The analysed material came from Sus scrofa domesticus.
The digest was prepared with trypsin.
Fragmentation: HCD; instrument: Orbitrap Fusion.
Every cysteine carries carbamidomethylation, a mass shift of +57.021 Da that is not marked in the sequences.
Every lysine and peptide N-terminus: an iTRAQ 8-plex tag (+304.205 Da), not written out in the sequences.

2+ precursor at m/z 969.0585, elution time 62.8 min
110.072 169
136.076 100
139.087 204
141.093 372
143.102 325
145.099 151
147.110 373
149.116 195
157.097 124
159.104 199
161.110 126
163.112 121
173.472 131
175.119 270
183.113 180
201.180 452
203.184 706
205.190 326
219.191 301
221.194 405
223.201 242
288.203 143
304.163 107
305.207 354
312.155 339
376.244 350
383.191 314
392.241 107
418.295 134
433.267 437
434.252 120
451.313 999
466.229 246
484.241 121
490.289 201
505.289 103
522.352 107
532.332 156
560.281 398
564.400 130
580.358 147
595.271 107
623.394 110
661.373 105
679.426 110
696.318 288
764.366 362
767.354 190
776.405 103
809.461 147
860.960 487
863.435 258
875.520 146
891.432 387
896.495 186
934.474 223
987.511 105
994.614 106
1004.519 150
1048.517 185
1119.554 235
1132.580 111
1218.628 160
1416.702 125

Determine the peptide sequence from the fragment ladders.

The 2+ precursor ion, m/z 969.0585, has neutral mass 1936.102 Da.

b ladder (N-terminus first), start = proton (1.007):
b1 433.267: +432.260 = Q with the terminal +304.21
b2 532.332: +99.065 = V
b3 661.373: +129.041 = E
b4 776.405: +115.032 = D
b5 891.432: +115.027 = D
b6 1004.519: +113.087 = L/I
b7 1132.580: +128.061 = Q
Last b ion to whole peptide (MH+, less water): 786.52 = an open gap

Combined: QVEDDLQ{786.52}. These steps give only the mass of each gap. L is written for L/I.

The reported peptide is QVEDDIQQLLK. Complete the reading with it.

QLLK(+304.21) accounts for the 786.52 gap (calc. 786.527).
Whole peptide: calculated 1936.109 Da, measured 1936.102.

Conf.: almost certain, 99%
What each peak is: y1 at 451.313, y2 at 564.400, b1 at 433.267, b2 at 532.332, b3 at 661.373, b4 at 776.405, b5 at 891.432, b6 at 1004.519, b7 at 1132.580, b6-NH3 at 987.511, a5 at 863.435